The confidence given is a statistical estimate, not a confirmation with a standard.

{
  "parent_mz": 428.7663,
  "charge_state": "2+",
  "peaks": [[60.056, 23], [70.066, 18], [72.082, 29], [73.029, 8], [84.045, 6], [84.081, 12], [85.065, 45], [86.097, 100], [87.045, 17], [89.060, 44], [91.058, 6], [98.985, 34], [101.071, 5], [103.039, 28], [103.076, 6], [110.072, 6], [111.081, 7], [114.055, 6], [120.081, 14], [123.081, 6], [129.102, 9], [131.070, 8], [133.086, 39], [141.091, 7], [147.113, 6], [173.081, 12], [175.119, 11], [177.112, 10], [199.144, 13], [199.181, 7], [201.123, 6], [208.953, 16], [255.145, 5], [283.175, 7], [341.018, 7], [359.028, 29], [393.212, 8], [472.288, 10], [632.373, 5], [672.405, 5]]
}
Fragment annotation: 175.119 [y1 +R], 472.288 [y4 +SLP], 672.405 [y6 +LS], 255.145 [y2-NH3], 70.066 [immonium P], 86.097 [immonium L/I]
Proposed peptide: IALSSLPR, toss-up

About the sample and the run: The digestion used trypsin. MS instrument: Q Exactive. The software merged each recognised isotope cluster into one peak at charge 1.